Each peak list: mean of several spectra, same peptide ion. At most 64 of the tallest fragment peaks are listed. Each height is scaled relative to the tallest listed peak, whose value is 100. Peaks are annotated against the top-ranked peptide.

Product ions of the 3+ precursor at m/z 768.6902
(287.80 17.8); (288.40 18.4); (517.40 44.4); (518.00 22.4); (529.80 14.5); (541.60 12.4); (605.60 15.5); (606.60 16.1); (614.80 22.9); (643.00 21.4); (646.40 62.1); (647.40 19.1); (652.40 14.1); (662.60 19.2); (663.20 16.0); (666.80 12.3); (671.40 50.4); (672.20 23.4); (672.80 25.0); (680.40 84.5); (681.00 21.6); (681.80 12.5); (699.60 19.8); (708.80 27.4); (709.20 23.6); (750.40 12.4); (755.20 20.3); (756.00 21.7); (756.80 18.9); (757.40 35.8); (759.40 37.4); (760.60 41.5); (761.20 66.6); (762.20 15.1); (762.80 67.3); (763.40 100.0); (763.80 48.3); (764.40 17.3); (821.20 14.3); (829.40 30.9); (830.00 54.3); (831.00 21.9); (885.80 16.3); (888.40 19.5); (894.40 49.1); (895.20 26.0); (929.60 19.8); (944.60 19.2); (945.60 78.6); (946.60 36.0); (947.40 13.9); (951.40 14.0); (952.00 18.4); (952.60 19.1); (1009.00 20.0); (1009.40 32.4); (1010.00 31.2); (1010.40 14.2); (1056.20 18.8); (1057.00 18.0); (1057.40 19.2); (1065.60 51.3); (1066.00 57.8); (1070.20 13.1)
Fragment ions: 680.40 b12^2, 945.60 y8, 762.80 p-H2O^3, 646.40 y5, 830.00 b15^2, 1065.60 b19^2, 894.40 b16^2, 517.40 y4, 759.40 y6, 946.60 y8 M+1, 1009.40 b18^2, 708.80 b13^2, 888.40 y7, 647.40 y5 M+1, 288.40 y2, 951.40 b17^2
Peptide: HNAEIMGYQDSIGELENDLR
Estimated probability: 0.90
Modified residues: none
Chemical formula: C96H150N28O36S
Explained intensity: 37%
Order taken from the database: H1-I12

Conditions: Biological source: Danio rerio. Frag. method: CID. MS2 resolution: low (0.5 m/z tolerance).